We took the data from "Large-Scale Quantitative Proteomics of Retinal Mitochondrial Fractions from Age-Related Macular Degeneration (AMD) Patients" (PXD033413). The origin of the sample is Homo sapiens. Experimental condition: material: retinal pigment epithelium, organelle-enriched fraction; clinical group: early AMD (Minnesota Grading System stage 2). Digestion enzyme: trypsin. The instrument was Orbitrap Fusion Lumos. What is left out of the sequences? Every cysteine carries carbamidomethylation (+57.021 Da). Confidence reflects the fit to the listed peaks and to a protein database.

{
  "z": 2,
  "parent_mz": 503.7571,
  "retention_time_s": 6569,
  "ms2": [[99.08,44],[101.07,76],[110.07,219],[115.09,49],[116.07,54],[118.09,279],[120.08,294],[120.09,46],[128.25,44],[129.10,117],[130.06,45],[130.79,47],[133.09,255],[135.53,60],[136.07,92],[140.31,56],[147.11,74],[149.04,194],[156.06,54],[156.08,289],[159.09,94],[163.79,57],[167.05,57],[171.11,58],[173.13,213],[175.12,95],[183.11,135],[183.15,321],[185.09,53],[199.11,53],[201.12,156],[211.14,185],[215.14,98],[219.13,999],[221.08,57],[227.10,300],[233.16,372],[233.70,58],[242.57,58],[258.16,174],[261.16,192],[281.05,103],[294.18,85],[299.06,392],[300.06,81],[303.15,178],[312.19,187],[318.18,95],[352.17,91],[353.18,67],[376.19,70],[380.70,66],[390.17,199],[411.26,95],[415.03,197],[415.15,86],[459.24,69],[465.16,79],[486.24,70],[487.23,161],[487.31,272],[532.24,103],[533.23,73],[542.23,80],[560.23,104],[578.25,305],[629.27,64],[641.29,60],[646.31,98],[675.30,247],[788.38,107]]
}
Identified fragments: 219.13 [y2], 233.16 [a2], 578.25 [b5], 120.08 [F immonium], 118.09 [y1], 675.30 [b6], 261.16 [b2], 312.19 [internal-PIT], 201.12 [y2-H2O], 788.38 [b7], 560.23 [b5-H2O], 411.26 [y4-H2O], 415.15 [internal-DSDP], 294.18 [internal-PIT-H2O], 465.16 [internal-FDSD], 376.19 [b3]
Match: LFDSDPITV
Estimated probability: 99%
Chemical formula: C46H71N9O16
Monoisotopic mass: 1005.5019 Da
Explained intensity: 36%
Species: Homo sapiens
Specificity: one end was not made by the enzyme